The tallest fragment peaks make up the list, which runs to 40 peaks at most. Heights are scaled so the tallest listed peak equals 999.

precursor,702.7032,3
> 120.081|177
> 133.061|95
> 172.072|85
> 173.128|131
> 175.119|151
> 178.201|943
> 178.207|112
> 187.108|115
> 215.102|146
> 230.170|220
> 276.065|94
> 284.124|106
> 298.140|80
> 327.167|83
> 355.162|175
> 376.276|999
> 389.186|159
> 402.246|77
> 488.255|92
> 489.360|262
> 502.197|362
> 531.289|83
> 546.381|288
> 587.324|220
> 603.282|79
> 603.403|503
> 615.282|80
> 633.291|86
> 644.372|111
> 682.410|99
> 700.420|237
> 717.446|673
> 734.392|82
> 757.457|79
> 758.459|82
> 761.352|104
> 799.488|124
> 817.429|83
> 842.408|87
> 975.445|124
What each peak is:
mz,ion
172.072,int(NG)
187.108,int(SV)
215.102,int(VD)
230.170,intact tag
355.162,b4-18
376.276,y1
389.186,int(M[Oxidation]LQ)
488.255,int(VM[Oxidation]LQ)
489.360,y2
502.197,b5-18
546.381,y3
603.403,y4
615.282,b6-18
633.291,b6
700.420,y5-17
717.446,y5
761.352,b7
799.488,y6-17
842.408,b8-18
975.445,b9
Peptide candidates: {"EGSVM[Oxidation]LQVDVDTVNGGLK[TMT6plex]": "90%"}
PTMs: oxidation on M5 and a TMT 6/10/11-plex tag on K18 | Formula: C86[13C]4H153N22[15N]O32S | Mass error: +0.0 ppm | Share of listed intensity explained: 62% | Bond coverage: 8 of 17 | Species: Mus musculus | Observed mass: 2105.088 Da | Residues whose order the peaks leave open: E1-L6, V8-D9, V10-V13

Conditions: Biological source: Mus musculus. The sample: run type: fraction series; material: liver; genotype: Hlcs floxed; time: 24 h fasted; tmt mix: eGFP-injected control and iCre-injected Hlcs liver knockout; fraction: 19. The proteins were cleaved with trypsin. Mass spectrometer Orbitrap Fusion Lumos, fragmentation HCD.